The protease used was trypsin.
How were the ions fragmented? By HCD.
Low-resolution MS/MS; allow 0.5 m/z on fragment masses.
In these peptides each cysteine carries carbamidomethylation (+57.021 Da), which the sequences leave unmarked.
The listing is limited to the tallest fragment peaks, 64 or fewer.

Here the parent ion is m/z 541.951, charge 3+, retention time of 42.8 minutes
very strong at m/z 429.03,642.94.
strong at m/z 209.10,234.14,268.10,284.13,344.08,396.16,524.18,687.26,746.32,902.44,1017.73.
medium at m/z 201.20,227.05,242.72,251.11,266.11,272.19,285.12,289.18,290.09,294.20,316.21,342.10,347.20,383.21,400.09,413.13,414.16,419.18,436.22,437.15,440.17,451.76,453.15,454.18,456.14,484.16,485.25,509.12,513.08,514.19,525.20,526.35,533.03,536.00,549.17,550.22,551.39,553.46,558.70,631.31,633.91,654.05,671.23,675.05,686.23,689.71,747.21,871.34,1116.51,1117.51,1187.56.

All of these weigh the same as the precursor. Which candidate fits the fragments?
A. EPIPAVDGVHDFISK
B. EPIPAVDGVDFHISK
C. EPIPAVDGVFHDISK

Pick B, EPIPAVDGVDFHISK. The number of matched b and y ions is 13 for A, 17 for B and 13 for C.

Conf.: 99%
Labelled peaks: b2-H2O at 209.10, b2 at 227.05, y2 at 234.14, y4^2 at 242.72, y5^2 at 316.21, y3 at 347.20, b4-H2O at 419.18, y12^3 at 429.03, b9^2 at 440.17, y8^2 at 451.76, y4 at 484.16, prec-H2O^3 at 536.00, y10^2 at 558.70, y5 at 631.31, y12^2 at 642.94, y6 at 746.32, y6 isotope at 747.21, y8 at 902.44, y10 at 1116.51, y10 isotope at 1117.51, y11 at 1187.56